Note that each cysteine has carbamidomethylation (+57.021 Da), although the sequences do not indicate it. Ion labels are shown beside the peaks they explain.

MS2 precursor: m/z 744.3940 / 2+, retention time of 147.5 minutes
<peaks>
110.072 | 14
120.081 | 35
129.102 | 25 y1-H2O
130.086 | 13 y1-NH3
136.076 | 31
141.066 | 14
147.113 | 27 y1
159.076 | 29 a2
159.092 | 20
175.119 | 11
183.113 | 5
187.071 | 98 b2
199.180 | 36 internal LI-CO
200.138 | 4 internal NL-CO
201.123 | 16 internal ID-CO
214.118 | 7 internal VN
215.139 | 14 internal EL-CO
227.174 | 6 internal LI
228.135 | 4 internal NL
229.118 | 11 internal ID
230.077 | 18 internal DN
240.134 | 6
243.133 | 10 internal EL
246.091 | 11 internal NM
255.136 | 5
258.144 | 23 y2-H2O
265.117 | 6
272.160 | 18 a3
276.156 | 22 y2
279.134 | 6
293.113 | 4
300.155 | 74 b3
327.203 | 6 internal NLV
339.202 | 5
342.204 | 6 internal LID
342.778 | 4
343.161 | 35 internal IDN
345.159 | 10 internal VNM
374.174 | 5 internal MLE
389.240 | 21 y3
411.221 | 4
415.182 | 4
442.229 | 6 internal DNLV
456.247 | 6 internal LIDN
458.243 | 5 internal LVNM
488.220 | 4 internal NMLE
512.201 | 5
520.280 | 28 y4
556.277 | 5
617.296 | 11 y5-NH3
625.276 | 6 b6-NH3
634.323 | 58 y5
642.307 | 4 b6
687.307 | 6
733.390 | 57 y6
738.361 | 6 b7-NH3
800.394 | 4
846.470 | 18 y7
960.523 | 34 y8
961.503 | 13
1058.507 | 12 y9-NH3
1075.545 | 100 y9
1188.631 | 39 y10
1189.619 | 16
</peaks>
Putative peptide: GELIDNLVNMLEK
Chance of being right: 0.99
Mods: none
Precursor mass error: +2.2 ppm
Bond coverage: 11 of 12
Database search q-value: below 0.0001
Observed mass: 1486.773 Da
Order not shown by the fragments: G1-E2

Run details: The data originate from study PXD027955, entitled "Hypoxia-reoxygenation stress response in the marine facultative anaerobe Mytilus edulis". organism=Mytilus edulis. Experimental condition: material: digestive gland mitochondria; extract: phosphoprotein enrichment; treatment: hypoxia-reoxygenation (10 min anoxia, 15 min reoxygenation). The peptides result from digestion with trypsin. Instrument for these spectra: Q Exactive.